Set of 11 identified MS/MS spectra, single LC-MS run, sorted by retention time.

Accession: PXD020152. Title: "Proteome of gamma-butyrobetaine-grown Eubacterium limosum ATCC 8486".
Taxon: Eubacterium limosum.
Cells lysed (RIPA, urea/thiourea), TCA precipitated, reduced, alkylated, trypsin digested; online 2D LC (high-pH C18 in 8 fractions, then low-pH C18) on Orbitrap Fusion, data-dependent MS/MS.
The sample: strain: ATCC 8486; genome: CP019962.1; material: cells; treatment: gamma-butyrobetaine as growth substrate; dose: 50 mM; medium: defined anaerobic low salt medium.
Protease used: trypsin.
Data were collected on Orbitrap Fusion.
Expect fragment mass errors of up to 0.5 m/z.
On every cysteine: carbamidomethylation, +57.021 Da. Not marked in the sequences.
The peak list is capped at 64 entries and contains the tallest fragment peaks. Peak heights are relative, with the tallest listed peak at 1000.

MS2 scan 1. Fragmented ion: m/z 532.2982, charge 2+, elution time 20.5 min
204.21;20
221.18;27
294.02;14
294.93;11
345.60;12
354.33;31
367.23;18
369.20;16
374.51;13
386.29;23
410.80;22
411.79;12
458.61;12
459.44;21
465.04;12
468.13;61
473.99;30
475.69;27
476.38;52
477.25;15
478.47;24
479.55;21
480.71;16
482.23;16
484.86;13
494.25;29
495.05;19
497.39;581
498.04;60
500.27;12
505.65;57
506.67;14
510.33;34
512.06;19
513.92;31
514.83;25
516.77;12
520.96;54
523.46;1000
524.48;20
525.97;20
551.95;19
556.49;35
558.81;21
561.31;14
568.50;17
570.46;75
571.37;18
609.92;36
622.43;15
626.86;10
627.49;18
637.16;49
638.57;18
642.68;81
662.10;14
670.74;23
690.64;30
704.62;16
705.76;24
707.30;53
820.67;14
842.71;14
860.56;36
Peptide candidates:
  ENIHPVAVGK | 99%
PTMs: none | Precursor mass error: -0.3 ppm | Residues whose order the peaks leave open: E1-I3, P5-V8, G9-K10
Assignments: 204.21 -> y2; 354.33 -> y7^2; 476.38 -> b4-H2O; 494.25 -> b4; 523.46 -> precursor-H2O^2; 570.46 -> y6; 571.37 -> y6 iso1; 860.56 -> b8

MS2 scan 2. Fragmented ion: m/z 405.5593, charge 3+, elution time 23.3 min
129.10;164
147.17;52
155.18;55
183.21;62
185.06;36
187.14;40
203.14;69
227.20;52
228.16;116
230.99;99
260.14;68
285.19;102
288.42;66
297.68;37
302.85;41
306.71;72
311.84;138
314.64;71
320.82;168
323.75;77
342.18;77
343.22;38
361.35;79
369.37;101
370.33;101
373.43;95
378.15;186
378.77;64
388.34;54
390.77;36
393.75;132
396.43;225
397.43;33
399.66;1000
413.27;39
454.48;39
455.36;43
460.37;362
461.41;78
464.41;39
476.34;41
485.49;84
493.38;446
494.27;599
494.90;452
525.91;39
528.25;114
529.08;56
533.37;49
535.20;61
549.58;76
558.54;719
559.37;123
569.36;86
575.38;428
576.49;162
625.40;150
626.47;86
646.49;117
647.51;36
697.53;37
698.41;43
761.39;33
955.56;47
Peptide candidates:
  VKPEDADSIIK | 99%
PTMs: none | Precursor mass error: +0.5 ppm | Residues whose order the peaks leave open: P3-E4
Assignments: 129.10 -> y1-H2O; 147.17 -> y1; 228.16 -> b2; 230.99 -> y4^2; 260.14 -> y2; 285.19 -> b5^2; 288.42 -> y5^2; 311.84 -> b6-H2O^2; 320.82 -> b6^2; 323.75 -> y6^2; 369.37 -> b7-H2O^2; 373.43 -> y3; 378.15 -> b7^2; 399.66 -> precursor-H2O^3; 454.48 -> b4; 460.37 -> y4; 461.41 -> y4 iso1; 485.49 -> y9-H2O^2; 494.27 -> y9^2; 558.54 -> y10^2; 569.36 -> b5; 575.38 -> y5; 576.49 -> y5 iso1; 646.49 -> y6; 647.51 -> y6 iso1; 761.39 -> y7; 955.56 -> b9

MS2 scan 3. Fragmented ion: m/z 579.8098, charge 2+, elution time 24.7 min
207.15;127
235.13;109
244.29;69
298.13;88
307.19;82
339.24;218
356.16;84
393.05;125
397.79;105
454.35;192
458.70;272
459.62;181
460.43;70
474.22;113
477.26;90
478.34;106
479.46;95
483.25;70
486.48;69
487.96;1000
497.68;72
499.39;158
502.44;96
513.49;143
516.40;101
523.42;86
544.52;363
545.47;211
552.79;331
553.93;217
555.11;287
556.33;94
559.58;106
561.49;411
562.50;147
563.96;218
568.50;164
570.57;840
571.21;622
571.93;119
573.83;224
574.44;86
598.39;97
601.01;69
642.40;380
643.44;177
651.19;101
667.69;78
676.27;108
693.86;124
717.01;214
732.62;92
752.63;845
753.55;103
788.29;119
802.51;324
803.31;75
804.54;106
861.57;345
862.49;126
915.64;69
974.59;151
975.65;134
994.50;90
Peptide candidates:
  IALGQDSGIER | 99%
PTMs: none | Precursor mass error: +0.9 ppm | Residues whose order the peaks leave open: G8-R11
Assignments: 474.22 -> y4; 483.25 -> b5; 487.96 -> y9^2; 523.42 -> y10^2; 561.49 -> y5; 562.50 -> y5 iso1; 570.57 -> precursor-H2O^2; 598.39 -> b6; 667.69 -> b7-H2O; 676.27 -> y6; 804.54 -> y7; 861.57 -> y8; 862.49 -> y8 iso1; 974.59 -> y9

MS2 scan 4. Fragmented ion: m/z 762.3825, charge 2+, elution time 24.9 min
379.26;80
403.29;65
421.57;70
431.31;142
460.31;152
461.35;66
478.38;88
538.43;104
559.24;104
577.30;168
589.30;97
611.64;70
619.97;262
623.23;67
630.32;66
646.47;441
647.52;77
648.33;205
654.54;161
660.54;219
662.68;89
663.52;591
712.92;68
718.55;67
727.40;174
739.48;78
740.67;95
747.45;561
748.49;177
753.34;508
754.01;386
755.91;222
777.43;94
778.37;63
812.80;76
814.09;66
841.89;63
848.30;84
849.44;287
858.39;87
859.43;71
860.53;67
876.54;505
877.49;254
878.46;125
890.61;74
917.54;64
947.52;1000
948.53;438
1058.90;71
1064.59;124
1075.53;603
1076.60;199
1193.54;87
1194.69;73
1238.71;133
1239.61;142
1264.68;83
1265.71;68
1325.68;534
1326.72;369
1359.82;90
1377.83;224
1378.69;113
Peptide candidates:
  VVSYQAETGEEALK | 99%
PTMs: none | Precursor mass error: -0.7 ppm | Residues whose order the peaks leave open: none
Assignments: 431.31 -> b4-H2O; 460.31 -> y4; 538.43 -> y10^2; 559.24 -> b5-H2O; 577.30 -> b5; 589.30 -> y5; 619.97 -> y11^2; 630.32 -> b6-H2O; 646.47 -> y6; 647.52 -> y6 iso1; 648.33 -> b6; 654.54 -> y12-H2O^2; 663.52 -> y12^2; 712.92 -> y13^2; 747.45 -> y7; 748.49 -> y7 iso1; 753.34 -> precursor-H2O^2; 777.43 -> b7; 858.39 -> y8-H2O; 876.54 -> y8; 877.49 -> y8 iso1; 917.54 -> b9-H2O; 947.52 -> y9; 948.53 -> y9 iso1; 1064.59 -> b10; 1075.53 -> y10; 1076.60 -> y10 iso1; 1193.54 -> b11; 1194.69 -> b11 iso1; 1238.71 -> y11; 1264.68 -> b12; 1265.71 -> b12 iso1; 1325.68 -> y12; 1326.72 -> y12 iso1; 1359.82 -> b13-H2O; 1377.83 -> b13; 1378.69 -> b13 iso1

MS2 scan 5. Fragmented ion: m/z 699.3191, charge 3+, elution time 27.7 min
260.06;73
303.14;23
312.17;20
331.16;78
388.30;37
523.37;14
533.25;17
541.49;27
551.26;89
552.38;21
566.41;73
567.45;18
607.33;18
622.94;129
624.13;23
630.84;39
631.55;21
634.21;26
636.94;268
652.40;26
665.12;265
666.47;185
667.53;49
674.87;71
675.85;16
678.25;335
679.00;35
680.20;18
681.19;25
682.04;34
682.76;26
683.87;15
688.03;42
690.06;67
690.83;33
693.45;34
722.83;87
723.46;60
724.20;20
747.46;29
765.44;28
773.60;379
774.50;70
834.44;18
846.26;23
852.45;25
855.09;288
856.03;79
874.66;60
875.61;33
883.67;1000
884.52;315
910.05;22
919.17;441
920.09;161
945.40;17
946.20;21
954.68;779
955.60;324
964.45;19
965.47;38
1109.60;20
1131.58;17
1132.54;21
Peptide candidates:
  GMAAGYTISLPSDDSQHMSK | 90%
PTMs: none | Precursor mass error: +0.2 ppm | Taxon: Eubacterium limosum | Residues whose order the peaks leave open: G1-M2, P11-K20
Assignments: 260.06 -> b3; 331.16 -> b4; 388.30 -> b5; 551.26 -> b6; 552.38 -> b6 iso1; 622.94 -> y11^2; 634.21 -> b7-H2O; 636.94 -> y18^3; 652.40 -> b7; 666.47 -> y12^2; 722.83 -> y13^2; 747.46 -> b8-H2O; 765.44 -> b8; 773.60 -> y14^2; 852.45 -> b9; 855.09 -> y15^2; 883.67 -> y16^2; 919.17 -> y17^2; 954.68 -> y18^2; 965.47 -> b10

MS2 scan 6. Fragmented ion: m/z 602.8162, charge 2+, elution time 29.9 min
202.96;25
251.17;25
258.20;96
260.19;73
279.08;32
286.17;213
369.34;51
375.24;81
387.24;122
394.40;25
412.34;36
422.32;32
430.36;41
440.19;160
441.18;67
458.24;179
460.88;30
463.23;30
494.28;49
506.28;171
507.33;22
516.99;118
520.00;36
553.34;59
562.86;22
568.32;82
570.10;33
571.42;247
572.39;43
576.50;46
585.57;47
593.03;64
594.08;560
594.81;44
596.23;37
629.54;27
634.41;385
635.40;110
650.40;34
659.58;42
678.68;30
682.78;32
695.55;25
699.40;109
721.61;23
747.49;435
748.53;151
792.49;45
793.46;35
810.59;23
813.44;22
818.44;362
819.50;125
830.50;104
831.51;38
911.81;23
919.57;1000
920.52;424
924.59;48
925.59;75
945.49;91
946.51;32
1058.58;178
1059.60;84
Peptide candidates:
  DGITAIQMDIK | 99%
PTMs: none | Precursor mass error: +0.8 ppm | Taxon: Eubacterium limosum | Residues whose order the peaks leave open: D1-G2
Assignments: 258.20 -> a3; 260.19 -> y2; 286.17 -> b3; 369.34 -> b4-H2O; 375.24 -> y3; 387.24 -> b4; 440.19 -> b5-H2O; 458.24 -> b5; 506.28 -> y4; 507.33 -> y4 iso1; 516.99 -> y9^2; 553.34 -> b6-H2O; 571.42 -> b6; 572.39 -> b6 iso1; 594.08 -> precursor-H2O^2; 634.41 -> y5; 635.40 -> y5 iso1; 699.40 -> b7; 747.49 -> y6; 748.53 -> y6 iso1; 813.44 -> b8-NH3; 818.44 -> y7; 819.50 -> y7 iso1; 830.50 -> b8; 831.51 -> b8 iso1; 919.57 -> y8; 920.52 -> y8 iso1; 945.49 -> b9; 946.51 -> b9 iso1; 1058.58 -> b10; 1059.60 -> b10 iso1

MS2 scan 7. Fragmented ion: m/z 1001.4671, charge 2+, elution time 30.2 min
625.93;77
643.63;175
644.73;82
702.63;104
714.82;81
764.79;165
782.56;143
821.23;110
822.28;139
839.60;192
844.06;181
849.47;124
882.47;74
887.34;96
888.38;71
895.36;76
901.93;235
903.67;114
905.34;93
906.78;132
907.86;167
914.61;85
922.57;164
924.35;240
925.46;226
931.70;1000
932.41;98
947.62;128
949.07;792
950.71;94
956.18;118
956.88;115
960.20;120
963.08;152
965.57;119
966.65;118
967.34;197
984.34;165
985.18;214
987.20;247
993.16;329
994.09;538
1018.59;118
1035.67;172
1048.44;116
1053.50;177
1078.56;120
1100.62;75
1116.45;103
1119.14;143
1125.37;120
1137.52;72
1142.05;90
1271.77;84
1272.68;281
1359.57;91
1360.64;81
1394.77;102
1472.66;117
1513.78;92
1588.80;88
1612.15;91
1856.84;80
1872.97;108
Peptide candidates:
  TVTLDLSGYQCGSMNEVK | 90%
PTMs: only the fixed ones | Precursor mass error: +0.7 ppm | Residues whose order the peaks leave open: T1-D5, G8-Y9, C11-M14, N15-K18
Assignments: 643.63 -> b6; 644.73 -> b6 iso1; 702.63 -> a7; 924.35 -> y8; 950.71 -> b9; 1035.67 -> y9-NH3; 1078.56 -> b10; 1272.68 -> y11; 1359.57 -> y12; 1360.64 -> y12 iso1; 1472.66 -> y13; 1513.78 -> b14

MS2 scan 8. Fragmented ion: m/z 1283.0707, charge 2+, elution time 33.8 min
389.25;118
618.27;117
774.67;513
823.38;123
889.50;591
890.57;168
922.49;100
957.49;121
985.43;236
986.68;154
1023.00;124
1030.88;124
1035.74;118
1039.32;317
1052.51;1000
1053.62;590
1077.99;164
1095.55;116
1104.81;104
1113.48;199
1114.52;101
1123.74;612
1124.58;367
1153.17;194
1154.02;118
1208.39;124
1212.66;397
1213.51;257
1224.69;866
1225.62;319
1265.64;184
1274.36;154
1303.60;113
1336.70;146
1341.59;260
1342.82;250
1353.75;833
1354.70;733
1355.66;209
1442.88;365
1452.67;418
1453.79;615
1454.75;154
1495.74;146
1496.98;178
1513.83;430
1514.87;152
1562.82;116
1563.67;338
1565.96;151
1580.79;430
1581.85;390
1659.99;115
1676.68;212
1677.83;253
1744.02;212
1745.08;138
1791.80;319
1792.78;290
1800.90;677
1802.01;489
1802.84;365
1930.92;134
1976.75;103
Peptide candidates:
  MELDFEGYQVETAYDGQEAIEK | 99%
PTMs: none | Precursor mass error: +0.1 ppm | Taxon: Eubacterium limosum | Residues whose order the peaks leave open: M1-E2, L3-D4, F5-E6, G16-Q17, E18-A19, I20-K22
Assignments: 389.25 -> y3; 618.27 -> b5-H2O; 774.67 -> y7; 889.50 -> y8; 890.57 -> y8 iso1; 957.49 -> a8; 985.43 -> b8; 1039.32 -> y18^2; 1052.51 -> y9; 1053.62 -> y9 iso1; 1095.55 -> b9-H2O; 1113.48 -> b9; 1114.52 -> b9 iso1; 1123.74 -> y10; 1124.58 -> y10 iso1; 1153.17 -> y20^2; 1212.66 -> b10; 1213.51 -> b10 iso1; 1224.69 -> y11; 1225.62 -> y11 iso1; 1274.36 -> precursor-H2O^2; 1336.70 -> y12-NH3; 1341.59 -> b11; 1353.75 -> y12; 1354.70 -> y12 iso1; 1442.88 -> b12; 1452.67 -> y13; 1495.74 -> b13-H2O; 1513.83 -> b13; 1514.87 -> b13 iso1; 1562.82 -> y14-H2O; 1580.79 -> y14; 1581.85 -> y14 iso1; 1676.68 -> b14; 1677.83 -> b14 iso1; 1744.02 -> y15; 1745.08 -> y15 iso1; 1791.80 -> b15; 1792.78 -> b15 iso1; 1800.90 -> y16; 1802.01 -> y16 iso1; 1976.75 -> b17

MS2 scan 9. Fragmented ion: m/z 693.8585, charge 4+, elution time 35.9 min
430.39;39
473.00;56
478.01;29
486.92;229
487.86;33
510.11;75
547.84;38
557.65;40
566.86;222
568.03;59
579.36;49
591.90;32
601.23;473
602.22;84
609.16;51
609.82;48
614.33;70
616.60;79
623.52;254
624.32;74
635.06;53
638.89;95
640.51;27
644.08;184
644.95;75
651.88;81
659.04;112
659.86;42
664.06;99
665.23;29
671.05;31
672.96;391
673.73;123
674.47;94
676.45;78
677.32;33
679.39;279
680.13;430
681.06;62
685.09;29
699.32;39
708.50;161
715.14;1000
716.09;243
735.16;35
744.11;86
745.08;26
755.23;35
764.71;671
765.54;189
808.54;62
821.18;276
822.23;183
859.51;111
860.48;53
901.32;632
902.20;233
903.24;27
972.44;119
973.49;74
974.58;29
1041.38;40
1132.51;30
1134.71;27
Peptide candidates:
  TTHYIGDAICLVAAETPEILEEAKK | 90%
PTMs: only the fixed ones | Precursor mass error: -0.1 ppm | Residues whose order the peaks leave open: T1-A8, T16-K25
Assignments: 486.92 -> b9^2; 566.86 -> b10^2; 601.23 -> y16^3; 623.52 -> b11^2; 638.89 -> y17^3; 644.08 -> y11^2; 664.06 -> b12-H2O^2; 672.96 -> b12^2; 679.39 -> y12^2; 708.50 -> b13^2; 715.14 -> y13^2; 744.11 -> b14^2; 764.71 -> y14^2; 808.54 -> b15^2; 821.18 -> y15^2; 859.51 -> b8; 860.48 -> b8 iso1; 901.32 -> y16^2; 972.44 -> b9; 973.49 -> b9 iso1; 1132.51 -> b10

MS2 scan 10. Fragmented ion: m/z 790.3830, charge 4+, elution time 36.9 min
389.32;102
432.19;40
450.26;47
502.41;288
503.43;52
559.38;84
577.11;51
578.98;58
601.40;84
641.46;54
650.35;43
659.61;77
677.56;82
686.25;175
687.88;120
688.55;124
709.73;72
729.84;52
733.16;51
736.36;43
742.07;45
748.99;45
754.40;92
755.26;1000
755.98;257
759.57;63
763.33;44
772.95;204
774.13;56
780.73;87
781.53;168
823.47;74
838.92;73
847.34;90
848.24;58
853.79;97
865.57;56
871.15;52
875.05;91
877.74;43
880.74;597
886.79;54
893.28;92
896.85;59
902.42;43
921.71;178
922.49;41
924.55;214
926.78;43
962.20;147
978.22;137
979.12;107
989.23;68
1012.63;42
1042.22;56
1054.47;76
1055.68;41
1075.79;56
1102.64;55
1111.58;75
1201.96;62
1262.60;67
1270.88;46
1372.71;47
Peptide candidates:
  TVDPNNLEETDAALDWGLSNDEASVIITR | 90%
PTMs: none | Precursor mass error: -0.7 ppm | Residues whose order the peaks leave open: T1-N6, E8-D15, N20-E22, I27-R29
Assignments: 389.32 -> y3; 502.41 -> y4; 503.43 -> y4 iso1; 559.38 -> y10^2; 601.40 -> y5; 641.46 -> b6; 659.61 -> y12^2; 687.88 -> y13^2; 688.55 -> y6; 736.36 -> b7-H2O; 754.40 -> b7; 759.57 -> y7; 780.73 -> y14^2; 893.28 -> b16^2; 921.71 -> b17^2 or y17-H2O^2; 978.22 -> b18^2

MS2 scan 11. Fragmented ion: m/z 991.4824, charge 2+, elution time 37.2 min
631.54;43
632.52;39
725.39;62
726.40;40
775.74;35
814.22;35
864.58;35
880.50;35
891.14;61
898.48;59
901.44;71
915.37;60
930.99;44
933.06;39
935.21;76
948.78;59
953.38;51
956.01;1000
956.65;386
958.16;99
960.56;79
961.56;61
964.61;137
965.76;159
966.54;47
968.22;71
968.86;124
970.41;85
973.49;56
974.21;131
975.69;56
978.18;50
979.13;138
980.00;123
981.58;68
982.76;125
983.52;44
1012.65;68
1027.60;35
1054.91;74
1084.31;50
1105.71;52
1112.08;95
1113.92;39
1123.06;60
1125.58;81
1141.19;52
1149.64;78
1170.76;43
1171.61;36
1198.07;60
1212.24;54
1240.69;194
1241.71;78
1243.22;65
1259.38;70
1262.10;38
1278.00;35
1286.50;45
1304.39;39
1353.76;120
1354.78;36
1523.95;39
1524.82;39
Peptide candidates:
  NSQEGILDLNSDGFGFLR | 90%
PTMs: none | Precursor mass error: -2.0 ppm | Taxon: Eubacterium limosum | Residues whose order the peaks leave open: N1-E4, G5-I6, S11-R18
Assignments: 725.39 -> b7-NH3; 880.50 -> y8-H2O; 898.48 -> y8; 970.41 -> b9; 982.76 -> precursor-H2O^2; 1012.65 -> y9; 1125.58 -> y10; 1240.69 -> y11; 1241.71 -> y11 iso1; 1353.76 -> y12; 1354.78 -> y12 iso1; 1523.95 -> y14; 1524.82 -> y14 iso1